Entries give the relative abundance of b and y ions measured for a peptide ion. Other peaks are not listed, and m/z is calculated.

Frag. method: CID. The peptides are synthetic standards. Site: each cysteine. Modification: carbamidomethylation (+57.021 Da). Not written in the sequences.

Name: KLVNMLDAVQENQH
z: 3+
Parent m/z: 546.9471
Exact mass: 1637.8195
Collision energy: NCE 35
#m/z|intensidad %|asignación
156.077|2|y1
171.131|1|b3(2+)
228.152|1|b4(2+)
242.186|1|b2
264.114|1|y4(2+)
284.135|1|y2
293.673|1|b5(2+)
328.143|15|y5(2+)
341.255|3|b3
350.215|2|b6(2+)
377.678|8|y6(2+)
398.178|12|y3
407.728|2|b7(2+)
413.196|4|y7(2+)
443.247|14|b8(2+)
455.298|2|b4
470.710|9|y8(2+)
492.781|38|b9(2+)
527.221|30|y4
527.252|30|y9(2+)
556.810|9|b10(2+)
586.338|6|b5
621.332|19|b11(2+)
649.793|2|y11(2+)
655.279|100|y5
678.353|3|b12(2+)
699.328|8|y12(2+)
699.422|8|b6
742.382|5|b13(2+)
754.348|6|y6
755.870|4|y13(2+)
814.449|5|b7
825.385|1|y7
885.486|26|b8
940.412|4|y8
984.555|10|b9
1053.496|1|y9
1112.613|1|b10
1241.656|1|b11
1298.579|1|y11
1355.699|1|b12

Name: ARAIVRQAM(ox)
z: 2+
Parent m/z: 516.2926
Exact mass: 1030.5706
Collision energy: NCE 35
#m/z|intensidad %|asignación
166.053|44|y1
228.146|3|b2
237.090|32|y2
256.171|1|b5(2+)
261.129|1|y4(2+)
299.183|1|b3
310.663|1|y5(2+)
334.222|4|b6(2+)
365.149|4|y3
367.205|1|y6(2+)
398.251|6|b7(2+)
402.723|1|y7(2+)
412.267|2|b4
433.770|25|b8(2+)
511.335|1|b5
521.250|1|y4
620.318|2|y5
667.436|4|b6
733.403|1|y6
795.495|59|b7
804.440|4|y7
866.532|100|b8
960.541|1|y8

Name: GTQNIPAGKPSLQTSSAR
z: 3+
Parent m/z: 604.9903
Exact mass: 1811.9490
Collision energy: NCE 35
#m/z|intensidad %|asignación
175.119|1|y1
246.156|1|y2
261.138|1|y5(2+)
287.135|1|b3
325.167|1|y6(2+)
333.188|1|y3
401.178|1|b4
420.220|1|y4
434.238|1|b9(2+)
473.751|3|y9(2+)
482.764|1|b10(2+)
514.262|25|b5
521.268|1|y5
526.280|1|b11(2+)
537.799|1|y10(2+)
566.309|2|y11(2+)
582.822|2|b12(2+)
601.828|1|y12(2+)
611.315|1|b6
646.852|1|b13(2+)
649.326|1|y6
650.354|100|y13(2+)
682.352|1|b7
697.375|1|b14(2+)
706.896|1|y14(2+)
739.373|1|b8
740.891|1|b15(2+)
762.410|1|y7
763.918|6|y15(2+)
784.407|1|b16(2+)
819.926|1|b17(2+)
827.947|1|y16(2+)
849.442|1|y8
867.468|1|b9
878.471|1|y17(2+)
946.495|2|y9
964.521|1|b10
1051.553|1|b11
1164.637|1|b12
1292.696|1|b13
1299.702|1|y13

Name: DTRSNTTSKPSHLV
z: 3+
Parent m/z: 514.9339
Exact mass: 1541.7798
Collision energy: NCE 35
#m/z|intensidad %|asignación
184.618|1|y3(2+)
230.611|1|b4(2+)
231.170|11|y2
276.661|1|y5(2+)
287.633|1|b5(2+)
340.708|1|y6(2+)
373.183|1|b3
388.680|2|b7(2+)
432.196|7|b8(2+)
455.261|3|y4
485.272|2|y9(2+)
496.244|2|b9(2+)
542.293|4|y10(2+)
544.770|1|b10(2+)
552.314|25|y5
574.258|6|b5
585.809|3|y11(2+)
588.286|9|b11(2+)
656.816|100|b12(2+)
663.860|1|y12(2+)
675.306|6|b6
680.409|4|y6
713.358|9|b13(2+)
714.384|9|y13(2+)
767.441|11|y7
776.353|6|b7
863.385|10|b8
868.489|2|y8
969.536|1|y9
991.480|1|b9
1083.579|1|y10
1088.533|1|b10
1175.565|1|b11

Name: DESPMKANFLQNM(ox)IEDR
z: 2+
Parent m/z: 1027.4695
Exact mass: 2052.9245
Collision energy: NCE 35
#m/z|intensidad %|asignación
290.146|2|y2
332.109|1|b3
419.188|7|y3
429.162|5|b4
510.726|1|b9(2+)
532.273|7|y4
560.202|3|b5
567.268|3|b10(2+)
591.285|1|y9(2+)
631.298|1|b11(2+)
648.306|1|y10(2+)
679.308|8|y5
683.825|1|y11(2+)
688.297|4|b6
688.319|4|b12(2+)
747.872|27|y12(2+)
759.334|13|b7
793.351|20|y6
813.392|3|y13(2+)
818.379|1|b14(2+)
861.919|62|y14(2+)
873.377|53|b8
905.435|100|y15(2+)
921.409|26|y7
1020.445|1|b9
1034.494|9|y8
1133.530|6|b10
1181.562|15|y9
1261.588|6|b11
1295.605|35|y10
1366.642|51|y11
1375.631|4|b12
1494.737|6|y12
1635.750|4|b14
1722.830|1|y14
1764.793|5|b15
1879.820|11|b16